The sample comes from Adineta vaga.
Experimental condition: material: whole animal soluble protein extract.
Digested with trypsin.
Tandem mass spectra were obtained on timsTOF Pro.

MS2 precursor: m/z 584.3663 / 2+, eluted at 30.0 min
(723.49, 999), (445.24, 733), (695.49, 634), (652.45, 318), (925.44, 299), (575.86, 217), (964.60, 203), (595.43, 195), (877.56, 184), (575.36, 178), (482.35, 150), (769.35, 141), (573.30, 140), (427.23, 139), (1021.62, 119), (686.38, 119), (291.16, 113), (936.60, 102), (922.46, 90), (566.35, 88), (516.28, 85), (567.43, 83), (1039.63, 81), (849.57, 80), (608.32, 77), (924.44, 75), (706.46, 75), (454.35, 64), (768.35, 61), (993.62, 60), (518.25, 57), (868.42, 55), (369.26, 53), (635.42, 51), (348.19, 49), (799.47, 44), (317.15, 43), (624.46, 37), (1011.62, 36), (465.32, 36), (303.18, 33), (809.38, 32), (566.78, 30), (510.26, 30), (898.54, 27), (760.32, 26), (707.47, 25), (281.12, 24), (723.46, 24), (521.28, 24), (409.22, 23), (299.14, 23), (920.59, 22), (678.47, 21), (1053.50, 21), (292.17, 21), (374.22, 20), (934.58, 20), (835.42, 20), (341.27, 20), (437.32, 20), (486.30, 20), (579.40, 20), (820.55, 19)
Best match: RLVILGAPGSGK (confidence 99%)
Precursor error: +3.9 ppm | Matched intensity: 77% | Bond coverage: 11 of 11 | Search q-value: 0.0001 | Observed mass: 1166.718 Da
Interpreted peaks:
(723.49, 999) b7, (445.24, 733) y5, (695.49, 634) a7, (652.45, 318) b6, (925.44, 299) ?, (575.86, 217) p-NH3^2, (964.60, 203) b10, (595.43, 195) b5, (877.56, 184) b9, (575.36, 178) p-H2O^2, (482.35, 150) b4, (769.35, 141) ?, (573.30, 140) y7, (427.23, 139) y5-H2O, (1021.62, 119) b11, (686.38, 119) y8, (291.16, 113) y3, (936.60, 102) a10, (922.46, 90) ?, (566.35, 88) ?, (516.28, 85) y6, (567.43, 83) a5, (1039.63, 81) ?, (849.57, 80) a9, (608.32, 77) ?, (924.44, 75) ?, (706.46, 75) b7-NH3, (454.35, 64) a4, (768.35, 61) ?, (993.62, 60) a11, (518.25, 57) ?, (868.42, 55) ?, (369.26, 53) b3, (635.42, 51) b6-NH3, (348.19, 49) y4, (799.47, 44) y9, (317.15, 43) ?, (624.46, 37) a6, (1011.62, 36) y11, (465.32, 36) b4-NH3, (303.18, 33) ?, (809.38, 32) ?, (566.78, 30) ?, (510.26, 30) ?, (898.54, 27) y10, (760.32, 26) ?, (707.47, 25) ?, (281.12, 24) ?, (723.46, 24) ?, (521.28, 24) ?, (409.22, 23) ?, (299.14, 23) internal PGSG, (920.59, 22) ?, (678.47, 21) ?, (1053.50, 21) ?, (292.17, 21) ?, (374.22, 20) ?, (934.58, 20) ?, (835.42, 20) ?, (341.27, 20) a3, (437.32, 20) ?, (486.30, 20) ?, (579.40, 20) ?, (820.55, 19) ?
Looks chimeric with: IQGVC(+57.02)SFAQR [z=2] - y2 303.18, y3 374.22, y4 521.28, y5 608.32, y6 768.35, y8 924.44